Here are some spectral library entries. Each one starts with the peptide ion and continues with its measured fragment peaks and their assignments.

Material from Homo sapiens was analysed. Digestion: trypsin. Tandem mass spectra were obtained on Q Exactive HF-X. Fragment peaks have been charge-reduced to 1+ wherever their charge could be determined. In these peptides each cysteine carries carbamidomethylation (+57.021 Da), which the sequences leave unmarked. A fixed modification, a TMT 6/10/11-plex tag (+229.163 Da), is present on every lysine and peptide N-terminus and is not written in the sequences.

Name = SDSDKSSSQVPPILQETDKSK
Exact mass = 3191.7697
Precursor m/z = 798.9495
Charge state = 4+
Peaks
	120.081: I = 4
	136.076: I = 6
	175.119: I = 2
	230.170: I = 15 "whole tag"
	308.197: I = 2 "internal PPI"
	346.184: I = 4
	376.276: I = 2 "y1"
	421.281: I = 2 "internal PPIL"
	432.229: I = 2 "b2"
	463.307: I = 2 "y2"
	587.328: I = 2
	634.289: I = 4 "b4"
	727.023: I = 1
	732.415: I = 2
	795.649: I = 2
	795.850: I = 3
	796.050: I = 3
	803.448: I = 3
	816.445: I = 3
	820.566: I = 9 "y3"
	873.470: I = 2
	891.487: I = 2
	1000.537: I = 2
	1006.456: I = 7
	1036.643: I = 4 "y5"
	1071.571: I = 2
	1165.683: I = 1 "y6"
	1225.606: I = 5
	1252.643: I = 4 "b8"
	1293.749: I = 3 "y7"
	1323.664: I = 6
	1352.707: I = 7 "a9"
	1362.691: I = 4 "b9-H2O"
	1380.702: I = 31 "b9"
	1406.827: I = 5 "y8"
	1451.777: I = 8 "a10"
	1479.771: I = 31 "b10"
	1557.895: I = 12
	1616.964: I = 7 "y10"
	1618.974: I = 2
	1646.969: I = 14
	1662.968: I = 2
	1700.889: I = 2
	1714.017: I = 44 "y11"
	1744.024: I = 4
	1829.110: I = 6
	1857.105: I = 7
	1873.098: I = 1
	1900.042: I = 2 "b14"
	2118.122: I = 6
	2135.125: I = 4
	2239.975: I = 4
	2332.310: I = 3
	2397.099: I = 13
	2559.504: I = 3 "y17"
	2882.543: I = 2
	2963.610: I = 2
	3019.640: I = 4
	3036.655: I = 24
	3175.768: I = 7
	3192.779: I = 100 "precursor"
	3629.069: I = 2
	3817.085: I = 5
	3835.094: I = 9
END
Confidence: 99%

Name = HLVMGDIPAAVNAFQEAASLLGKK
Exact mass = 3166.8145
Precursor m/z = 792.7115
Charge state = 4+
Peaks
	104.053: I = 3 "immonium M"
	120.081: I = 10 "immonium F"
	136.076: I = 8
	141.102: I = 6 "internal PA-CO"
	158.092: I = 3 "internal NA-CO"
	169.097: I = 16 "internal PA"
	175.119: I = 7
	186.087: I = 3 "internal NA"
	214.118: I = 3 "internal VN"
	227.102: I = 3
	230.170: I = 14 "whole tag"
	240.134: I = 25 "internal PAA"
	258.108: I = 3 "internal QE"
	276.134: I = 4 "internal FQ"
	285.156: I = 4 "internal AVN"
	304.096: I = 5 "internal MGD"
	311.208: I = 7
	329.238: I = 2
	333.155: I = 3 "internal NAF"
	339.202: I = 5 "internal PAAV"
	367.229: I = 9 "b1"
	376.275: I = 9 "y1"
	402.246: I = 13
	436.219: I = 3
	453.246: I = 3 "internal PAAVN"
	480.313: I = 14 "b2"
	506.224: I = 2
	524.283: I = 4 "internal PAAVNA"
	551.386: I = 3 "a3"
	579.382: I = 23 "b3"
	710.422: I = 8 "b4"
	719.429: I = 4
	767.443: I = 4 "b5"
	776.395: I = 3
	790.555: I = 17 "y3"
	882.470: I = 100 "b6"
	903.638: I = 13 "y4"
	945.524: I = 4
	949.549: I = 2
	967.560: I = 6 "a7"
	967.567: I = 6
	995.555: I = 41 "b7"
	1016.725: I = 7 "y5"
	1092.607: I = 7 "b8"
	1103.755: I = 19 "y6"
	1163.644: I = 10 "b9"
	1174.792: I = 16 "y7"
	1234.681: I = 9 "b10"
	1245.829: I = 23 "y8"
	1333.746: I = 2 "b11"
	1365.850: I = 2
	1374.872: I = 22 "y9"
	1485.908: I = 9 "y10-NH3"
	1502.930: I = 21 "y10"
	1518.829: I = 5 "b13"
	1649.999: I = 26 "y11"
	1721.036: I = 12 "y12"
	1818.054: I = 4 "y13-NH3"
	1835.079: I = 19 "y13"
	1910.079: I = 2
	2005.183: I = 4 "y15"
	2076.226: I = 2 "y16"
	2156.247: I = 3 "y17-NH3"
	2173.273: I = 11 "y17"
END
Confidence: 99%

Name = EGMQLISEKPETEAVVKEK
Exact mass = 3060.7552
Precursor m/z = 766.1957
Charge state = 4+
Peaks
	101.071: I = 1 "immonium Q"
	110.071: I = 1
	230.170: I = 11 "whole tag"
	345.224: I = 1
	359.213: I = 1 "b1"
	376.275: I = 4 "y1"
	474.267: I = 1
	505.318: I = 2 "y2"
	547.274: I = 1 "b3"
	587.351: I = 3
	675.333: I = 3 "b4"
	686.419: I = 2
	773.451: I = 3
	788.417: I = 3 "b5"
	862.576: I = 2 "y3"
	901.512: I = 3
	961.644: I = 2 "y4"
	1060.711: I = 1 "y5"
	1117.575: I = 2 "b8"
	1131.748: I = 2 "y6"
	1132.625: I = 1
	1173.760: I = 1
	1174.763: I = 2
	1361.840: I = 2 "y8"
	1402.854: I = 7
	1432.815: I = 2
	1446.838: I = 3 "a9"
	1467.853: I = 6
	1474.833: I = 7 "b9"
	1587.935: I = 9 "y10"
	1673.967: I = 1
	1702.963: I = 2
	1931.015: I = 1 "b13"
	1945.192: I = 5 "y11"
	2002.054: I = 2 "b14"
	2006.149: I = 1
	2017.121: I = 1
	2102.118: I = 1
	2161.265: I = 5 "y13"
	2253.403: I = 5
	2274.353: I = 2 "y14"
	2298.229: I = 1
	2387.437: I = 1 "y15"
	2687.498: I = 1
	2704.515: I = 3
	2750.514: I = 6
	2833.601: I = 4
	2888.620: I = 4
	2906.640: I = 42
	2998.642: I = 1
	3017.744: I = 2
	3044.748: I = 3
	3062.763: I = 100
END
Confidence: 99%